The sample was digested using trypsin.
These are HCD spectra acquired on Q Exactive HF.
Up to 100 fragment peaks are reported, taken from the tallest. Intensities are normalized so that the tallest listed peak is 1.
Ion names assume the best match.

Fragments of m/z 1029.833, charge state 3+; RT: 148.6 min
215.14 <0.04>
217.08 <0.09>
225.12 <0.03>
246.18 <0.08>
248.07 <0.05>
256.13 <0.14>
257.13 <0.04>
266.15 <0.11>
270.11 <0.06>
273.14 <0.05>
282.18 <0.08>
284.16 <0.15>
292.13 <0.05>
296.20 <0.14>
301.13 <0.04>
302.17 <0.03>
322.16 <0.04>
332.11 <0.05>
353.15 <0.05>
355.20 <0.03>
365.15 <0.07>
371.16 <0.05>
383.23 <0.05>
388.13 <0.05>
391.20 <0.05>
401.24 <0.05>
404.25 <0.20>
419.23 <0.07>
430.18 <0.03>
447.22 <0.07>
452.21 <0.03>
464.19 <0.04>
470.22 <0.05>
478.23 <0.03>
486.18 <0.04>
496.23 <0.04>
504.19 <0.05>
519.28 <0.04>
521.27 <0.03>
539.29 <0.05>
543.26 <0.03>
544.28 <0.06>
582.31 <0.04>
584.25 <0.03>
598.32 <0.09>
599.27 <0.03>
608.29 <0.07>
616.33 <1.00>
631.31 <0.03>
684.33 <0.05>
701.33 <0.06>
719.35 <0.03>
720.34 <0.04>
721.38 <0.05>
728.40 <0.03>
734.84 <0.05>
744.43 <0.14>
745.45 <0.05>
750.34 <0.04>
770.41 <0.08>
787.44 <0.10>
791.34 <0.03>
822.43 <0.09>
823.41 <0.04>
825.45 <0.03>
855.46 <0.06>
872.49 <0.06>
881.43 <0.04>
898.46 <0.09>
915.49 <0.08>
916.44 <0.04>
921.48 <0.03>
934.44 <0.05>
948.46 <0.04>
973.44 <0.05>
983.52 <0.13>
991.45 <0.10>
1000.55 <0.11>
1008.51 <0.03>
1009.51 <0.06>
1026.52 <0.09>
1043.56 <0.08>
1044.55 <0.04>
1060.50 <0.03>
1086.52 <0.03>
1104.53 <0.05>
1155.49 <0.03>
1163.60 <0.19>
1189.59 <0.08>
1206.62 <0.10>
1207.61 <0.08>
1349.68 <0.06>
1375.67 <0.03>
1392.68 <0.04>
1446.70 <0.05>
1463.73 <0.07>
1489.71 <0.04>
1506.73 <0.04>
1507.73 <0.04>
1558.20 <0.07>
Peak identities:
246.18: y_2
404.25: y_4
519.28: y_5
616.33: y_6
787.44: y_7
915.49: y_8
1043.56: y_9
1206.62: y_10
1392.68: y_11
1506.73: y_12
401.24: b_4
719.35: b_7
934.44: b_9
991.45: b_10
1104.53: b_11
598.32: y_6-H2O
770.41: y_7-NH3
898.46: y_8-NH3
1026.52: y_9-NH3
1189.59: y_10-NH3
1375.67: y_11-NH3
1489.71: y_12-NH3
296.20: b_3-H2O
383.23: b_4-H2O
543.26: b_5-H2O
701.33: b_7-H2O
916.44: b_9-H2O
973.44: b_10-H2O
1086.52: b_11-H2O
215.14: internal TI
248.07: internal SC(+57.02)
257.13: internal QQ
270.11: internal PDG
273.14: internal NW-CO
284.16: internal TIS-H2O
292.13: internal YQ
301.13: internal NW
302.17: internal TIS
365.15: internal SNY
371.16: internal PDGT
391.20: internal NYL
464.19: internal NWY
1507.73: y_12 M+1
Peptide call: VTISC(+57.02)SASQGISNYLNWYQQK(+43.01)PDGTVK, 90%
Mods: carbamidomethylation on C5 and carbamylation on K21
Chemical formula: C134H207N37O45S
Explained intensity: 53%
Bonds covered: 15 of 26
Measured neutral mass: 3086.477 Da
Order not fixed by the main ion series: V1-S4, C5-A7, S8-Q9, S12-L15, G24-T25, V26-K27